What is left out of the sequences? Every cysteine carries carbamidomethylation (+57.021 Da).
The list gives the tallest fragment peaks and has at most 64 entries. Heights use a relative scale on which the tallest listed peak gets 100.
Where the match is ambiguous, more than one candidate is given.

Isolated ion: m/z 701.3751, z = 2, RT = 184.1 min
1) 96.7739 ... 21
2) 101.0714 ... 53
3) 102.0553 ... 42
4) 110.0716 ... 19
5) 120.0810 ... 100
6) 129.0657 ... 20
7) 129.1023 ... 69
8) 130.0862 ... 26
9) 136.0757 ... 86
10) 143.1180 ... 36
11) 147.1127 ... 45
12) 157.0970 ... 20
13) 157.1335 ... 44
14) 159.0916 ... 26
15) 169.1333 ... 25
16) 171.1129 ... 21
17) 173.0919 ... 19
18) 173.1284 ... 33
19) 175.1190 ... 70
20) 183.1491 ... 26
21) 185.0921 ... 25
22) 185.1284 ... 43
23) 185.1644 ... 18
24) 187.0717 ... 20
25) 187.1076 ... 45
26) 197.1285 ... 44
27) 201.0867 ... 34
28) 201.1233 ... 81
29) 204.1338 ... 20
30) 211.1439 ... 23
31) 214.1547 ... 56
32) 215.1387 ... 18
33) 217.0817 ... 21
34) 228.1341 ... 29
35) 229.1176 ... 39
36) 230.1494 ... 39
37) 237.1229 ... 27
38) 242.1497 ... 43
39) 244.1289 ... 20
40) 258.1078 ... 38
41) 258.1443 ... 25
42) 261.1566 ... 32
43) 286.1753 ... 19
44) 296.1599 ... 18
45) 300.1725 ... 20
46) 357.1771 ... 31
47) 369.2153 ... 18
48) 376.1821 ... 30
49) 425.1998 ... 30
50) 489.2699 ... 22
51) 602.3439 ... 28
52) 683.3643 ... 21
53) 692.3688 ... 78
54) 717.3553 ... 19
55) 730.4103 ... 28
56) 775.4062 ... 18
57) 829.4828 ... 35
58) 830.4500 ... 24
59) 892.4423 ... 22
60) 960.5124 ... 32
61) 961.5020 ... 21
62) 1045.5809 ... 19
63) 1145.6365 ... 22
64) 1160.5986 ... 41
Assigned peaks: {"a1": 101.0714, "imm E": 102.0553, "y1-H2O": 129.1023, "y1-NH3": 130.0862, "y1": 147.1127, "y2-NH3": 187.1076, "y2": 204.1338, "a2": 214.1547, "b2": 242.1497, "y3-NH3": 244.1289, "y3": 261.1566, "b3-NH3": 296.1599, "y4": 376.1821, "b4-NH3": 425.1998, "y5": 489.2699, "y6": 602.3439, "p-H2O++": 692.3688, "y7": 730.4103, "y8": 829.4828, "y9": 960.5124, "y11": 1160.5986}
Interpretation: QLAEMVQLIDGGK (confidence 99%)
Elemental formula: C60H104N16O20S
Precursor mass error: +1.6 ppm
Explained intensity: 37%
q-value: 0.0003
Observed mass: 1400.736 Da
Termini: one end was not made by the enzyme

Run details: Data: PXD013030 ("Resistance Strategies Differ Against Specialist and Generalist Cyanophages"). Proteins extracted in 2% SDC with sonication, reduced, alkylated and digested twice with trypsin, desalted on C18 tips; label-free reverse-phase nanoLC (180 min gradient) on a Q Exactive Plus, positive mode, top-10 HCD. Sample conditions: organism: Synechococcus; treatment: cyanophage infection. Digestion protease: trypsin. Fragmentation = HCD.